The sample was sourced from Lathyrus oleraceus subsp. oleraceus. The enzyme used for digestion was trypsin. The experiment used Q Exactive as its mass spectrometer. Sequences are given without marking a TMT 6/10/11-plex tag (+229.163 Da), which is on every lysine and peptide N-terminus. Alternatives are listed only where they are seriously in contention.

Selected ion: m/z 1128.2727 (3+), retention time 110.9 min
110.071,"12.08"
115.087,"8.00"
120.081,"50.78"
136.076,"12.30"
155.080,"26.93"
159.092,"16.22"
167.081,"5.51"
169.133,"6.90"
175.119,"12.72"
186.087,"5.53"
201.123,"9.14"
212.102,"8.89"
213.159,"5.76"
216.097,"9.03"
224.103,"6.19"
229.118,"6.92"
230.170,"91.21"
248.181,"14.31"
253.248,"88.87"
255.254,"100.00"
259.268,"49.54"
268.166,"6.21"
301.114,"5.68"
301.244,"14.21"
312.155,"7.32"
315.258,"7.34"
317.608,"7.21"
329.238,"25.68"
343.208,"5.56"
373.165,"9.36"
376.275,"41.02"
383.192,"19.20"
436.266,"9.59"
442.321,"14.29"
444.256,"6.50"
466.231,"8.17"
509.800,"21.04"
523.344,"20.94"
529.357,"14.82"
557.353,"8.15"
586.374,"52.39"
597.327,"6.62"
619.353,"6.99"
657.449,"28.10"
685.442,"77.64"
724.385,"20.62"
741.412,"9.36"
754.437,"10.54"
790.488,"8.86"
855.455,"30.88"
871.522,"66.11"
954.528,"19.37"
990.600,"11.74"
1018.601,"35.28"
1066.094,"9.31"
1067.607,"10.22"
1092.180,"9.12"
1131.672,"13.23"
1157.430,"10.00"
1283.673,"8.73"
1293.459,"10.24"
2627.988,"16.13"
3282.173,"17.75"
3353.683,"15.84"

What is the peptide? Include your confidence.
- VLSGVWFLSTGGVEGNPGIDTIVNW[+31.9898]FK: probable, 90%

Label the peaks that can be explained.
120.081 → F immonium
155.080 → int PG
159.092 → W immonium
201.123 → int LS
212.102 → int NP
213.159 → int IV
216.097 → int TGG
229.118 → int VE
230.170 → intact tag
268.166 → int PGI
301.114 → int EGN
301.244 → a1
329.238 → b1
376.275 → y1
383.192 → int PGID
442.321 → b2
523.344 → y2
529.357 → b3
586.374 → b4
597.327 → int PGIDTI
657.449 → a5
685.442 → b5
724.385 → y3-17
741.412 → y3
855.455 → y4
871.522 → b6
954.528 → y5
990.600 → a7
1018.601 → b7
1067.607 → y6
1131.672 → b8
1283.673 → y8

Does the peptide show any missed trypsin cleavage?
Missed cleavages: none.

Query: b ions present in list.
b1, b2, b3, b4, b5, b6, b7 and b8.

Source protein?
Uncharacterized protein (KIW84_013360, A0A9D5BK51, Pisum sativum), residues 125 to 151.

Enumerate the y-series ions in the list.
y1, y2, y3, y4, y5, y6 and y8.